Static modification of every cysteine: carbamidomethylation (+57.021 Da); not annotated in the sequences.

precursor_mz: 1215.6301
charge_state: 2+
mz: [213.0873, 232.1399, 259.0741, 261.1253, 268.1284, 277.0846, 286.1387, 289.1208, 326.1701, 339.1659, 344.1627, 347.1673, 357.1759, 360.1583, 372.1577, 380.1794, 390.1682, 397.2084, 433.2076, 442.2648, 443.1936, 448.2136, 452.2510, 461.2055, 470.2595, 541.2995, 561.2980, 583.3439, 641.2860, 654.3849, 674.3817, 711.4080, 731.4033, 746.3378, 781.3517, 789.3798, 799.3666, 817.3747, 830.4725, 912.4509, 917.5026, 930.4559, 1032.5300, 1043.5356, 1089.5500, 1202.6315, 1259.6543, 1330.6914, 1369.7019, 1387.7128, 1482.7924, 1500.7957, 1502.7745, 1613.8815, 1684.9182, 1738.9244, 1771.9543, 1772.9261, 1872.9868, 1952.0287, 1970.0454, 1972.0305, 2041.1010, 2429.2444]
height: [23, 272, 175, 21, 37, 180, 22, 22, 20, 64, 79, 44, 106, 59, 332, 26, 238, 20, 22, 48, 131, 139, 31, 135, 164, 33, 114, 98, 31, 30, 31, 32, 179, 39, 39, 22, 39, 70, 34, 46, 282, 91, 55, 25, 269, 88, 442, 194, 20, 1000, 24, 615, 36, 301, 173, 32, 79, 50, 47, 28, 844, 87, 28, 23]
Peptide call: MLDK(+42.01)SEAIIEAIDAREILDSR, 0.85; alternatively (+42.01)-MLDKSEAIIEAIDAREILDSR, 0.05
Chemical formula: C103H176N28O37S
Calculated monoisotopic mass: 2429.2472 Da
Mass error: -0.6 ppm
Intensity explained: 31%
Source protein: Enolase (eno, B1XLD0)
Measured neutral mass: 2429.246 Da
Order not shown by the fragments: M1-D3, K4-E6, E10-R21
Marked peaks for the leading candidate: 1387.7128 y12, 1500.7957 y13, 1613.8815 y14, 1684.9182 y15, 360.1583 b3, 746.3378 b6, 817.3747 b7, 930.4559 b8, 1043.5356 b9, 1369.7019 y12-H2O, 1482.7924 y13-H2O, 799.3666 b7-H2O, 912.4509 b8-H2O, 789.3798 a7

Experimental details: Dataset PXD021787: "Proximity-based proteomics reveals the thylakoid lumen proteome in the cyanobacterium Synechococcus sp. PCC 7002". The study's record names Synechococcus sp. and Picosynechococcus sp. PCC 7002. The sample: strain: PCC 7002; material: cells; medium: A+ medium, 37 °C, continuous light; treatment: biotin-phenol 2.5 mM 30 min then H2O2 10 mM 1 min (APEX2 labelling); extract: streptavidin enrichment of biotinylated proteins, on-bead trypsin digest. The digesting enzyme was trypsin. Spectrometer: Q Exactive HF-X. Fragment m/z values are singly charged equivalents where a charge could be assigned, and as recorded otherwise.